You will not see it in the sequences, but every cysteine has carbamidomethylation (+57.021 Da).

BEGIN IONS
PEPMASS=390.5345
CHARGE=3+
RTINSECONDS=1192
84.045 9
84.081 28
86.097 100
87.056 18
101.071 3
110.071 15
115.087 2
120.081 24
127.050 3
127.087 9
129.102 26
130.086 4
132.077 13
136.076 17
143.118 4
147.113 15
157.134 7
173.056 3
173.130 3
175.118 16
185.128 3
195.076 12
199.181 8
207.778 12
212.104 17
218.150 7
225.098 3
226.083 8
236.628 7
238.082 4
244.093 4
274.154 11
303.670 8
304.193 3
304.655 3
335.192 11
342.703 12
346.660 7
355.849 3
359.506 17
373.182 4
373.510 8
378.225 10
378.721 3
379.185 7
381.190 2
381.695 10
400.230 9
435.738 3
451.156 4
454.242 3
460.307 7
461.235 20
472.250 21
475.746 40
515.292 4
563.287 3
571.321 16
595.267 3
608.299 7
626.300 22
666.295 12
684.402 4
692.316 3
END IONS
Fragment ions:
ion	m/z
y1	147.113
y3	335.192
y4	472.250
y4(2+)	236.628
y5	571.321
y6	684.402
y6(2+)	342.703
y7(2+)	378.225
y8(2+)	435.738
y1-H2O	129.102
y1-NH3	130.086
y4-H2O	454.242
b2-H2O	225.098
b2-NH3	226.083
a1	87.056
internal GDA	244.093
imm Q-NH3	84.045
imm K-NH3	84.081
imm L/I	86.097
imm Q	101.071
imm H	110.071
Leading candidate: NQGDALVHSTK, probability 99%
Modifications: none
Formula: C48H80N16O18
Theoretical neutral mass: 1168.5836 Da
Mass error: -1.7 ppm
Matched intensity: 45%
Backbone bonds with an ion: 7 of 10
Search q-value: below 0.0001

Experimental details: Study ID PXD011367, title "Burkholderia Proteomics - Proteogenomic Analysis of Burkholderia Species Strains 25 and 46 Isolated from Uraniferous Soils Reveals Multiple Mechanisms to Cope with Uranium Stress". The sample under study is from Burkholderia sp. H5.7(2011). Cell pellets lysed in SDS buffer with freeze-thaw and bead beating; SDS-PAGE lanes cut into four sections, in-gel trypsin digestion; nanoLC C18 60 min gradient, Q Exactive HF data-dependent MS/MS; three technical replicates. Sample details: strain: SRS-46; genome: SAMN08567954; material: cells; treatment: uranyl nitrate; dose: 1000 µM uranium; time: 1 day; medium: 4 M medium with 0.04% yeast extract. The proteins underwent trypsin digestion.